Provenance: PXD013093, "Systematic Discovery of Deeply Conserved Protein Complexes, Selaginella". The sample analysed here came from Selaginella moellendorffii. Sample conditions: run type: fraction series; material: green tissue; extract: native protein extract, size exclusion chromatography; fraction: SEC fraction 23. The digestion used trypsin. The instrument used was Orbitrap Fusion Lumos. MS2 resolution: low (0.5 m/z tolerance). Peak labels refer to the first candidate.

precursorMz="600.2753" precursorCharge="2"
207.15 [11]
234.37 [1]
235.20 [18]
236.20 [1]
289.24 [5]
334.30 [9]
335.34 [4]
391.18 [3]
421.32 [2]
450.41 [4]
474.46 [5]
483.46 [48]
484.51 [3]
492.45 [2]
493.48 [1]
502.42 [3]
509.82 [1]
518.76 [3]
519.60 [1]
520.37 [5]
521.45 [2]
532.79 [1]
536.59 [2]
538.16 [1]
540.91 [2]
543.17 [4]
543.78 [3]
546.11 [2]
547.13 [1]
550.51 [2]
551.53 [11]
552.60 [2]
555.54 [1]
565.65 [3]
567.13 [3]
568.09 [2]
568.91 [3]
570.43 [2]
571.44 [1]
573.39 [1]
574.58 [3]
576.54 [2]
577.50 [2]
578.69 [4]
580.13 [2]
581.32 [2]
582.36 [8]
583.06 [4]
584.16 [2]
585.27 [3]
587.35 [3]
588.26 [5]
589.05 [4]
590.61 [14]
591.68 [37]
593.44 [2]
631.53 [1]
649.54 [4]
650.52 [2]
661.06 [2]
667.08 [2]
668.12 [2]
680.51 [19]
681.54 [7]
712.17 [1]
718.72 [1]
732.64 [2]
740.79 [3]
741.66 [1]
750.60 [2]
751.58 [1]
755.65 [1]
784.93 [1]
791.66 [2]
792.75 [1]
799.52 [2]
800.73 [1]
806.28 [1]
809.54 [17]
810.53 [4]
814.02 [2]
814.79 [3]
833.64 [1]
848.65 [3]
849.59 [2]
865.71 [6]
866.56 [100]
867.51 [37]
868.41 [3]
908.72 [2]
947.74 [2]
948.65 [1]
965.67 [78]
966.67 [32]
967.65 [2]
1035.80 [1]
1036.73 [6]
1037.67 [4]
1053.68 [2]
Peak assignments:
ion	m/z
y(4)	450.41
y(5) +T	551.53
y(6) +E	680.51
y(7) +E	809.54
y(8) +G	866.56
y(9) +V	965.67
y(9)²⁺	483.46
y(10) +A	1036.73
b(2) +YA	235.20
b(3) +V	334.30
b(5) +GE	520.37
b(6) +E	649.54
b(7) +T	750.60
b(8) +D	865.71
b(5)-H2O	502.42
b(7)-H2O	732.64
a(2)	207.15
a(5)	492.45
precursor-H2O²⁺	591.68
b(5) 13C	521.45
y(5) 13C	552.60
b(6) 13C	650.52
y(6) 13C	681.54
b(7) 13C	751.58
y(7) 13C	810.53
y(8) 13C	867.51
y(10) 13C	1037.67
Suggested sequence: YAVGEETDTSK (confident)
Elemental formula: C50H78N12O22
Theoretical neutral mass: 1198.5354 Da
Error: +0.6 ppm
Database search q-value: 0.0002
Precursor neutral mass: 1198.536 Da
Order taken from the database: T9-K11